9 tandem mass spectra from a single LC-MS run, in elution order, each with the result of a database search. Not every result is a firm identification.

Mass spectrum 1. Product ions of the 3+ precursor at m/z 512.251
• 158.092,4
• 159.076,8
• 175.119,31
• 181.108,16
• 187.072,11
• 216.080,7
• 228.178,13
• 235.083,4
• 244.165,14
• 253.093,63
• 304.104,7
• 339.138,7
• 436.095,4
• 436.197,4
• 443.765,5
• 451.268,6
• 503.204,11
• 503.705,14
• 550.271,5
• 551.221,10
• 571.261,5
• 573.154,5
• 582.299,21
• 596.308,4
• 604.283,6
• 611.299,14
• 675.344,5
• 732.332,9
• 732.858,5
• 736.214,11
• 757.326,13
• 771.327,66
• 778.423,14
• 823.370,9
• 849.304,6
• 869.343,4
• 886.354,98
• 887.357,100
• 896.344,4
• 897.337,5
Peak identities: 244.17 is y2; 582.30 is y5; 778.42 is y7; 187.07 is b2; 757.33 is b7; 159.08 is a2
Match: ADSAHFQPVSNHPK
Certainty: 0.75
Precursor neutral mass: 1533.731 Da

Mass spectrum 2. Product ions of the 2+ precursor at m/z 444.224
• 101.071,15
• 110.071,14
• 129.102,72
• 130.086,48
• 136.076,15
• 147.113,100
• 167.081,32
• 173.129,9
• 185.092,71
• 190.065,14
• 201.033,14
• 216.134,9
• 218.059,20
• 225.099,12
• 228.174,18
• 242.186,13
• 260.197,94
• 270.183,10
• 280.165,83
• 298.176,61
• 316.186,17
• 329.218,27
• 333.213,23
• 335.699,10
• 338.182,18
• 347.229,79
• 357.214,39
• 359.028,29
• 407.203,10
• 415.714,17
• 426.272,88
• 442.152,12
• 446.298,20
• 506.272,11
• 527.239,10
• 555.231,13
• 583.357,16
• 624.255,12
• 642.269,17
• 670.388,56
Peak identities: 147.11 is y1; 333.21 is y3; 446.30 is y4; 583.36 is y5; 670.39 is y6; 335.70 is y6(2+); 415.71 is y7(2+); 218.06 is b2; 442.15 is b4; 555.23 is b5; 642.27 is b6; 129.10 is y1-H2O; 130.09 is y1-NH3; 316.19 is y3-NH3; 407.20 is y7-NH3(2+); 624.26 is b6-H2O; 190.07 is a2; 527.24 is a5; 338.18 is internal-SHL; 110.07 is Imm-H
Match: GC(cam)SHLSVK
Certainty: 0.99
Mods: carbamidomethylation on C2 | Formula: C36H62N12O12S | Precursor neutral mass: 886.433 Da | Termini: one end was not made by the enzyme | Stretches of unproven order: none

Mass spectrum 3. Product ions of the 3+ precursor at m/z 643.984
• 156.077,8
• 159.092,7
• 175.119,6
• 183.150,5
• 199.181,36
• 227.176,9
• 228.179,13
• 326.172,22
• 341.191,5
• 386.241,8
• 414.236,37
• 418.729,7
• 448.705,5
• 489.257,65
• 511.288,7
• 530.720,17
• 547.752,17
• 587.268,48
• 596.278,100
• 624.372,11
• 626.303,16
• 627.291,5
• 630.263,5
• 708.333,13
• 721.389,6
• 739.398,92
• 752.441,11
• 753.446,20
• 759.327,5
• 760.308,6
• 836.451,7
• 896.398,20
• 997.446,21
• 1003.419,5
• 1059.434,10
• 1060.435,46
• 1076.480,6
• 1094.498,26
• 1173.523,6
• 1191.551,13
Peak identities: 708.33 is y5; 896.40 is y7; 448.71 is y7(2+); 997.45 is y8; 1094.50 is y9; 547.75 is y9(2+); 1191.55 is y10; 596.28 is y10(2+); 414.24 is b4; 511.29 is b5; 624.37 is b6; 739.40 is b7; 836.45 is b8; 418.73 is b8(2+); 1076.48 is y9-H2O; 587.27 is y10-H2O(2+); 721.39 is b7-H2O; 386.24 is a4; 326.17 is internal-EVP
Match: KGEVPIDPPTGMC(cam)SK(cam)EK
Certainty: 0.60
Other candidates: KGEVPIDPPTGMC(cam)SKE(cam)K [0.05]
Precursor neutral mass: 1928.930 Da

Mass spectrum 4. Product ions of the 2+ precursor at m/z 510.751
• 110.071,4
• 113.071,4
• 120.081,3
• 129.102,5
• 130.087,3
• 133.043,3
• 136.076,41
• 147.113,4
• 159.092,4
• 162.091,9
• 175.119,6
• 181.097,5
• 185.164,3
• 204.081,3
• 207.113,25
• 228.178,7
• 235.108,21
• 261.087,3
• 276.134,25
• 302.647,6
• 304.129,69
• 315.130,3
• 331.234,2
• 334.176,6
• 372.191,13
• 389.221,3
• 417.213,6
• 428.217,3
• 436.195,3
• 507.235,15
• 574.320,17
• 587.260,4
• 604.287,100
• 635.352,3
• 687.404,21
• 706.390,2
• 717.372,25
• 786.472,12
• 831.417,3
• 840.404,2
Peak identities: 175.12 is y1; 436.20 is y3; 507.24 is y4; 604.29 is y5; 302.65 is y5(2+); 717.37 is y6; 831.42 is y7; 304.13 is b2; 417.21 is b3; 587.26 is y5-NH3; 162.09 is a1; 276.13 is a2; 389.22 is a3; 133.04 is Imm-C(cam); 136.08 is Imm-Y
Match: (+26)-YNLPAC(cam)TR
Certainty: 0.85
Mods: an acetaldehyde adduct on the N-terminus and carbamidomethylation on C6 | Precursor neutral mass: 1019.487 Da | Stretches of unproven order: C6-T7

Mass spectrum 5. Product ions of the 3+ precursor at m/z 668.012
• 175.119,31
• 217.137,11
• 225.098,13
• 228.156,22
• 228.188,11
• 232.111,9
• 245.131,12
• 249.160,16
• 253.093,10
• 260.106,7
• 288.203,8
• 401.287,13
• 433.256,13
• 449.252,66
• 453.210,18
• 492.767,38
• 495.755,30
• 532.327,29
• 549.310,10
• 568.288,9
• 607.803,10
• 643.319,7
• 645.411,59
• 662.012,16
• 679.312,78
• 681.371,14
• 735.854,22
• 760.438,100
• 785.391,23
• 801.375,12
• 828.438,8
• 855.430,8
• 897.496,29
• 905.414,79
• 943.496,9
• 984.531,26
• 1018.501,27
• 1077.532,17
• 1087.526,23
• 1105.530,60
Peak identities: 175.12 is y1; 288.20 is y2; 401.29 is y3; 532.33 is y4; 645.41 is y5; 760.44 is y6; 897.50 is y7; 449.25 is y7(2+); 984.53 is y8; 492.77 is y8(2+); 549.31 is y9(2+); 785.39 is y13(2+); 433.26 is b3; 905.41 is b7; 453.21 is b7(2+); 1018.50 is b8; 1105.53 is b9; 679.31 is b11(2+); 735.85 is b12(2+); 801.38 is b13(2+); 1087.53 is b9-H2O; 249.16 is a2; 1077.53 is a9; 662.01 is precursor-H2O(3+); 217.14 is internal-LM-CO; 225.10 is internal-SH; 245.13 is internal-LM; 253.09 is internal-HD
Match: YLRPYD(-h2o)DISHDLMLLR
Certainty: 0.45
Other candidates: YLRPYDD(-h2o)ISHDLMLLR [0.45]
Precursor neutral mass: 2001.014 Da

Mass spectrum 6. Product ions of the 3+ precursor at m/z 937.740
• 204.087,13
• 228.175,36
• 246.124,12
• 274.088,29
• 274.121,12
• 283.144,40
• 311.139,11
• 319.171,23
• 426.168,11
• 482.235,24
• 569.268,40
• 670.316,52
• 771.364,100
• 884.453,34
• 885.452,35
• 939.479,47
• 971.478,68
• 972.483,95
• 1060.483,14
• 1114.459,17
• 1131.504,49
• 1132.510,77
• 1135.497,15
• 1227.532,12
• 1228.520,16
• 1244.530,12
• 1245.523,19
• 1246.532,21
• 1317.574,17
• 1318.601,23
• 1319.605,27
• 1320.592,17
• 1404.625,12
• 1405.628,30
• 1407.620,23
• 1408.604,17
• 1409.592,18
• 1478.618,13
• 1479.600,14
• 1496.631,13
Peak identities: 319.17 is y3; 482.24 is y4; 569.27 is y5; 670.32 is y6; 771.36 is y7; 884.45 is y8; 971.48 is y9; 1131.50 is y10; 1317.57 is y11; 1404.63 is y12; 311.14 is b2; 426.17 is b3; 1244.53 is b10; 283.14 is a2; 246.12 is internal-SW-CO; 274.12 is internal-SW; 885.45 is y8 isotope
Match: YFDC(cam)TK(cam)DGSLYSWC(cam)SLTTSYSGR
Certainty: 0.65
Other candidates: YFDC(cam)TKD(cam)GSLYSWC(cam)SLTTSYSGR [0.05]
Precursor neutral mass: 2810.198 Da

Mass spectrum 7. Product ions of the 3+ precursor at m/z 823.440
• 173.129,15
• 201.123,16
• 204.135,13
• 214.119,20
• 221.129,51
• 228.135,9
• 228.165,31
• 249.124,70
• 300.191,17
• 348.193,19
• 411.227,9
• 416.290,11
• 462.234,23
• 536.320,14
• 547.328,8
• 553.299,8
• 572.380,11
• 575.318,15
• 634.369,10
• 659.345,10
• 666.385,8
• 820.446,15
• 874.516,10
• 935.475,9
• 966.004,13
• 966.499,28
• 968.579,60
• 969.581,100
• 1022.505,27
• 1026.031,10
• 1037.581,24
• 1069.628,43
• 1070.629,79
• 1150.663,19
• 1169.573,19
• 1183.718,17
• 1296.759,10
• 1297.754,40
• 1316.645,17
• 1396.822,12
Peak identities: 634.37 is y5; 820.45 is y6; 935.48 is y7; 1022.51 is y8; 1169.57 is y9; 1316.65 is y10; 966.00 is y16(2+); 201.12 is b2; 300.19 is b3; 536.32 is b5; 874.52 is b9; 1037.58 is b10; 1150.66 is b11; 173.13 is a2; 966.50 is y16(2+) isotope
Match: SIVVHPIAGYIFFSDWYRPAK picked at isotope +2
Certainty: 0.99
Mods: none | Formula: C121H172N28O28 | Precursor neutral mass: 2467.298 Da (M+2 peak) | Stretches of unproven order: S1-I2, V4-H5, P6-G9, Y17-K21

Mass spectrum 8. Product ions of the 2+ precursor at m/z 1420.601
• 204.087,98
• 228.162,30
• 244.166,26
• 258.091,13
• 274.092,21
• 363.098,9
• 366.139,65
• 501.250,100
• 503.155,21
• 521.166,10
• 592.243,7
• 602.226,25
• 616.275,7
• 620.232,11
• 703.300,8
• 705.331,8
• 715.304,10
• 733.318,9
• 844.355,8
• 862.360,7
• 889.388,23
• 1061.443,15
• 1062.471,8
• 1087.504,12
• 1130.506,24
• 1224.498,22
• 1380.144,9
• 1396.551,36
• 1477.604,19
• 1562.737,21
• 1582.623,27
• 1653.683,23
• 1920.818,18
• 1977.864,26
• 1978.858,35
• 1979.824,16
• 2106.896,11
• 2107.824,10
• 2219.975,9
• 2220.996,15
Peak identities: 244.17 is y2; 501.25 is y4; 616.28 is y5; 703.30 is y6; 889.39 is y7; 1061.44 is y9; 1224.50 is y10; 1396.55 is y12; 1582.62 is y13; 1653.68 is y14; 1920.82 is y17; 1977.86 is y18; 2106.90 is y19; 2219.98 is y20; 363.10 is b3; 521.17 is b5; 620.23 is b6; 733.32 is b7; 862.36 is b8; 503.16 is b5-H2O; 602.23 is b6-H2O; 715.30 is b7-H2O; 844.36 is b8-H2O; 592.24 is a6; 258.09 is internal-PC(cam); 1978.86 is y18 isotope; 2221.00 is y20 isotope
Match: C(cam)SDGTVLEGPGLAWGDYGDWSDPC(cam)PK picked at isotope +1
Certainty: 0.99
Mods: carbamidomethylation on C1 and carbamidomethylation on C24 | Formula: C123H175N31O43S2 | Precursor neutral mass: 2839.187 Da (M+1 peak) | Stretches of unproven order: C1-D3, G4-T5, P10-L12, G15-D16, G18-D19, P23-C24, P25-K26

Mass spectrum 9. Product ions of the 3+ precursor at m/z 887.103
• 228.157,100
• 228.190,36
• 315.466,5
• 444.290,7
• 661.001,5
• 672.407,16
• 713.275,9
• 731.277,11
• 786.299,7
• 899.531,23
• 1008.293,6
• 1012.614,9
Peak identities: 444.29 is y4; 672.41 is y6; 899.53 is y8; 1012.61 is y9; 731.28 is b7; 713.28 is b7-H2O
Match: EEGSEQAPPM(ox)SEDELINLIDGVLR picked at isotope +2
Certainty: 0.55
Precursor neutral mass: 2658.287 Da (M+2 peak)

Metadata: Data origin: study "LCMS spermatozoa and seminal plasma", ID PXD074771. The sample under study is from Equus caballus. Conditions of this sample: material: seminal plasma. Proteolysis was carried out with trypsin. The instrument was Q Exactive HF, and the fragmentation method was HCD.